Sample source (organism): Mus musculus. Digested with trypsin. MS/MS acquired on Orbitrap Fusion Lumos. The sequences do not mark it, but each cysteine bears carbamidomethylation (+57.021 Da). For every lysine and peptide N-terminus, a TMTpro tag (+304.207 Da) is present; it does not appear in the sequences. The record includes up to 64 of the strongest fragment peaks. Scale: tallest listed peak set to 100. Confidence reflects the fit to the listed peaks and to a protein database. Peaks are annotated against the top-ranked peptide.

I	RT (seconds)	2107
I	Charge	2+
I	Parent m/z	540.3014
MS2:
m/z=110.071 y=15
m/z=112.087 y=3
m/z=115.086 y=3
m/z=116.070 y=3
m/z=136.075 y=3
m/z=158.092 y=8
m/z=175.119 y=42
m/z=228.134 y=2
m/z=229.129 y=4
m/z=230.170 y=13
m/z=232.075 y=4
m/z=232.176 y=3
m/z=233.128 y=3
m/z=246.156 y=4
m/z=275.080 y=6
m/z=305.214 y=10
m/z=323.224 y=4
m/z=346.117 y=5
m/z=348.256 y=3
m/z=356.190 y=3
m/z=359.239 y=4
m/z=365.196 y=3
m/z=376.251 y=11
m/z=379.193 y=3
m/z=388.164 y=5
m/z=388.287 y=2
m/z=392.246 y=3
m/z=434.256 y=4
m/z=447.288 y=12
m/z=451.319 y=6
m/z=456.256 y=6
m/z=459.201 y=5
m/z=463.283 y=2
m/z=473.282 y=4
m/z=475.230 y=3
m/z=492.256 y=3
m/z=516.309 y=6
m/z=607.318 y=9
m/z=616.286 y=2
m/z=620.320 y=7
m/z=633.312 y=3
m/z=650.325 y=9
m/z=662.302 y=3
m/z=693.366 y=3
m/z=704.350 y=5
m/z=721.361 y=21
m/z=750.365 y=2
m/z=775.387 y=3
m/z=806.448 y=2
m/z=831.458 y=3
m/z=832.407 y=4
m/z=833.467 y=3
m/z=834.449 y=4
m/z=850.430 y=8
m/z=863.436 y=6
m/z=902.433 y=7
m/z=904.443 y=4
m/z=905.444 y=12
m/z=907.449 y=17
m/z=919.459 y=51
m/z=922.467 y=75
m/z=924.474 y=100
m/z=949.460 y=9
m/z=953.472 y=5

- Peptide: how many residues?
  7 residues in total.

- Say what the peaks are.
  175.119 y1+; 246.156 y2+; 359.239 y3+; 473.282 y4+; 633.312 y5+; 704.350 y6+; 376.251 b1+; 447.288 b2+; 607.318 b3+; 721.361 b4+; 834.449 b5+; 158.092 y1-NH3+; 229.129 y2-NH3+; 456.256 y4-NH3+; 616.286 y5-NH3+; 348.256 a1+; 693.366 a4+; 806.448 a5+; 346.117 int ACN; 388.164 int CNL; 459.201 int ACNL; 112.087 immonium R-NH3; 305.214 whole tag

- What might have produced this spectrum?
  1. AACNLAR (99%)

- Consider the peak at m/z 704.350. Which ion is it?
  m/z 704.350 is assigned as y6+, that is, the last 6 residues (ACNLAR), charge 1+.

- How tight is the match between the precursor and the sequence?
  The error is +0.4 ppm, given a calculated m/z of 540.3012.